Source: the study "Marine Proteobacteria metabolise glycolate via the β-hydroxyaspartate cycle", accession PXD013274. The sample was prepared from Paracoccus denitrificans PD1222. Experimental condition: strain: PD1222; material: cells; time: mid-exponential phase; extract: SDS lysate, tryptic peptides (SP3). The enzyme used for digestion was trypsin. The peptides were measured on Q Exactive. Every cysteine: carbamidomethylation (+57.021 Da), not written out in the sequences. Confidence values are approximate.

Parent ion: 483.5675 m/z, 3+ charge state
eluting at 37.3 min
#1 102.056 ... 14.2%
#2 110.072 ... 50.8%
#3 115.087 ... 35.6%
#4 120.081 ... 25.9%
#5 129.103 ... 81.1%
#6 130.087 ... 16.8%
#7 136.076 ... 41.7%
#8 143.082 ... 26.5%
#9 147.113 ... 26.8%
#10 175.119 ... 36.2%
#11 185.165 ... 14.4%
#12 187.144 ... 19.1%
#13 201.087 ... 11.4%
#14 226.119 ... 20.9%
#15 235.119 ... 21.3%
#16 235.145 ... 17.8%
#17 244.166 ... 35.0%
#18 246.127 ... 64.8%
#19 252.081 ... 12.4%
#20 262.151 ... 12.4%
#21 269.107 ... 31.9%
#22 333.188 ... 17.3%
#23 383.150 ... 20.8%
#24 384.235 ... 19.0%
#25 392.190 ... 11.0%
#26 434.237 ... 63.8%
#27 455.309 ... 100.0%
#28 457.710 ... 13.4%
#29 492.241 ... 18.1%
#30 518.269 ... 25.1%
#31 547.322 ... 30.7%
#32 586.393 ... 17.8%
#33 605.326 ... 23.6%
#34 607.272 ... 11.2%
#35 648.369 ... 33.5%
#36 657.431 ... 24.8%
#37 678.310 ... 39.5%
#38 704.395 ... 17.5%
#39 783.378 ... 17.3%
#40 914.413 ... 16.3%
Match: AADDEAEVTLTASR, 99%
Modifications: none; Chemical formula: C58H97N17O26; Theoretical neutral mass: 1447.6791 Da; Precursor error: +1.1 ppm; Intensity explained: 24%; Backbone bonds with an ion: 7 of 13; Protein: Sterol-binding domain protein (Pden_1830, A1B333); Location: 42-55; Order taken from the database: D3-V8
Peak assignments: 102.056 (imm E), 115.087 (a2), 143.082 (b2), 175.119 (y1), 262.151 (y2), 333.188 (y3), 434.237 (y4), 547.322 (y5), 648.369 (y6)